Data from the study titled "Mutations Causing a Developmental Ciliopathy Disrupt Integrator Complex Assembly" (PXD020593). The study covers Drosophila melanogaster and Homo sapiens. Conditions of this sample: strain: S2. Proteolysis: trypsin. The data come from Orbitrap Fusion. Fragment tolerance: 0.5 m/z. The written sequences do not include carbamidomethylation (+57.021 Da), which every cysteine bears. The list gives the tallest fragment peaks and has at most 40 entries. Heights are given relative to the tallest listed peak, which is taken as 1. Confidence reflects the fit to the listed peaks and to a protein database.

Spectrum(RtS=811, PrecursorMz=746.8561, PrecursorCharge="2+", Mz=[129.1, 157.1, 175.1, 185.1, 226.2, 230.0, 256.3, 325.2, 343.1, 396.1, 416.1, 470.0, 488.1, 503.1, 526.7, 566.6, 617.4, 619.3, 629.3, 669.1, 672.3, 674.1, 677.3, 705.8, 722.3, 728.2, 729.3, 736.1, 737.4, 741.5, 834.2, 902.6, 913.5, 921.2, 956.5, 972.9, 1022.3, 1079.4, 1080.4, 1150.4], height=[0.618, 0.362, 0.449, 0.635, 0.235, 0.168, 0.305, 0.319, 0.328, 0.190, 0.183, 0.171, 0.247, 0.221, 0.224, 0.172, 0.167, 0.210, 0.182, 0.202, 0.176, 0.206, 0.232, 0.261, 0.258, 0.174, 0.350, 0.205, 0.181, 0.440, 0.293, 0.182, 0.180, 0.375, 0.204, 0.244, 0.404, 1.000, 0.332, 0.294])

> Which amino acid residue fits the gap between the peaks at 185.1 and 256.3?
The difference is 71.2, which corresponds to alanine (A), residue mass 71.0.

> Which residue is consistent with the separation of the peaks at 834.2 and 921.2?
For a gap of 87.0, the match is serine (S), with residue mass 87.0.

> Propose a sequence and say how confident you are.
LAASAGTSCEEQIR - secure, 99%

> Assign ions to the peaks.
175.1 -> y1 +R; 416.1 -> y3 +QI; 674.1 -> y5 +EE; 834.2 -> y6 +C; 921.2 -> y7 +S; 1022.3 -> y8 +T; 1079.4 -> y9 +G; 1150.4 -> y10 +A; 619.3 -> y11++ +S; 185.1 -> b2 +LA; 256.3 -> b3 +A; 343.1 -> b4 +S; 566.6 -> y10-H2O++; 396.1 -> b5-H2O; 157.1 -> a2; 1080.4 -> y9 M+1

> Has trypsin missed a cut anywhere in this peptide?
No site was missed.